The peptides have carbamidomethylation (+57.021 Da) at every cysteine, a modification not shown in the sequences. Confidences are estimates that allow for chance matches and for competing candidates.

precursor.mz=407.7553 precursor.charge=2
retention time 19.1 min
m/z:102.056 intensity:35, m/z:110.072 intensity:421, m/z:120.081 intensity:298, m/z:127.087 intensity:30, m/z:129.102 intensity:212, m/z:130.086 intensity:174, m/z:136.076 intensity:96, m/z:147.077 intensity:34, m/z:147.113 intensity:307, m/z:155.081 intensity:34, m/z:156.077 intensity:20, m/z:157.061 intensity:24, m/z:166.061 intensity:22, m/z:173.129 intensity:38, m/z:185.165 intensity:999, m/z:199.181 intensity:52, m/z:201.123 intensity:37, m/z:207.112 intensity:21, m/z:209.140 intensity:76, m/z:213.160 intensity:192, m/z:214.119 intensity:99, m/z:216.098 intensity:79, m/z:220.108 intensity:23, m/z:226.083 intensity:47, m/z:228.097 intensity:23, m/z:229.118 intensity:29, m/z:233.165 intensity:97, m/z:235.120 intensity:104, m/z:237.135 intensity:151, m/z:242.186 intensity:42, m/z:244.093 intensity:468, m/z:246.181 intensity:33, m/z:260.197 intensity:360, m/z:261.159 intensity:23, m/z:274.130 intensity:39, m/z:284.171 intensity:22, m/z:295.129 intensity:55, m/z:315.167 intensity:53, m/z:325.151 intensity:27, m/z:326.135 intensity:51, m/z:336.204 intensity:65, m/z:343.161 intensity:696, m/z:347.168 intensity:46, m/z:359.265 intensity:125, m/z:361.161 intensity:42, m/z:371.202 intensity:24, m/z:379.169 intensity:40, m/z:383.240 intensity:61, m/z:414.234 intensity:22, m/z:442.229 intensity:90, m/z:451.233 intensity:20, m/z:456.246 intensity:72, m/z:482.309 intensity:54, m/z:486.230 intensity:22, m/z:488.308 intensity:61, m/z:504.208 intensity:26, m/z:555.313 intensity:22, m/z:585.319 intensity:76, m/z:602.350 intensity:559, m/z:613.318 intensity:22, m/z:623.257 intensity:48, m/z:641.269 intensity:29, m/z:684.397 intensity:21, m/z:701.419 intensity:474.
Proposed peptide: IVNEVLK, probability 0.99
Molecular formula: C37H67N9O11 | Precursor error: +0.1 ppm | Bond coverage: 6 of 6 | Measured neutral mass: 813.496 Da | Specificity: one end was not made by the enzyme
Peak annotations: imm. E at 102.056, y1-H2O at 129.102, y1-NH3 at 130.086, y1 at 147.113, a2 at 185.165, EV-CO internal at 201.123, b2 at 213.160, VN internal at 214.119, NE-CO internal at 216.098, NE-H2O internal at 226.083, EV internal at 229.118, y2-H2O at 242.186, NE internal at 244.093, y2 at 260.197, VNE-H2O internal at 325.151, VNE internal at 343.161, y3 at 359.265, VNEV internal at 442.229, b4 at 456.246, y4 at 488.308, b5 at 555.313, y5-NH3 at 585.319, y5 at 602.350, y6-NH3 at 684.397, y6 at 701.419

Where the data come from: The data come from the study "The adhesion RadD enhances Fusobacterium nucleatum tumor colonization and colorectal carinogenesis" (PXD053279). The sample was sourced from Homo sapiens. Conditions of this sample: strain: HCT116 (prey membrane proteins); material: streptavidin pull-down eluate; genotype: radD deletion F. nucleatum bait; treatment: bait: biotinylated F. nucleatum membrane proteins. The protease here was trypsin. Data were collected with HCD fragmentation on Q Exactive HF.